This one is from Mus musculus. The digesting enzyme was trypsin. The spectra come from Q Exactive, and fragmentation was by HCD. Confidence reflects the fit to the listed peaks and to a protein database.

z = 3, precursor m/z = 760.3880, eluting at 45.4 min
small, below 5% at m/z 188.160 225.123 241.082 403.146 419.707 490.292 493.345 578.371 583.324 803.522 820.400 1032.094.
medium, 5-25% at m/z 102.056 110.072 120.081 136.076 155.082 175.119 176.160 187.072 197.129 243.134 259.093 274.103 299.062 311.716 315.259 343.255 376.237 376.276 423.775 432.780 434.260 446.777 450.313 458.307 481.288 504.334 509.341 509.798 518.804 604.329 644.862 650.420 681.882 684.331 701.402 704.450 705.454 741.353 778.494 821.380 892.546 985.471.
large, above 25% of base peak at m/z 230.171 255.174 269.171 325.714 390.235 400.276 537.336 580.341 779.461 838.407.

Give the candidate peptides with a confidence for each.
(tmt)-LGHLEISGEEFPGSSATYR
Assignment confidence: 99%

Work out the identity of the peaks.
102.056 is immonium E, 110.072 is immonium H, 120.081 is immonium F, 136.076 is immonium Y, 155.082 is internal PG, 175.119 is y(1), 187.072 is internal GE, 225.123 is internal LE-H2O, 230.171 is tag ion, 241.082 is internal EE-H2O, 243.134 is internal LE, 259.093 is internal EE, 269.171 is b(3)++, 274.103 is internal SGE, 315.259 is a(1), 325.714 is b(4)++, 343.255 is b(1), 390.235 is b(5)++, 400.276 is b(2), 403.146 is internal SGEE, 419.707 is y(8)++, 446.777 is b(6)++, 481.288 is b(7)-H2O++, 490.292 is b(7)++, 509.341 is a(3), 509.798 is b(8)-H2O++, 518.804 is b(8)++, 537.336 is b(3), 583.324 is b(9)++, 650.420 is b(4), 684.331 is y(6), 741.353 is y(7), 779.461 is b(5), 820.400 is y(8)-H2O, 821.380 is y(8)-NH3, 838.407 is y(8), 892.546 is b(6), 985.471 is y(9)

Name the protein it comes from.
tRNA N(3)-cytidine methyltransferase METTL2 (Mettl2, Q8BMK1), residues 158 to 176.

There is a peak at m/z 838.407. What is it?
What appears at m/z 838.407 is y(8), namely the last 8 residues (PGSSATYR), charge 1+.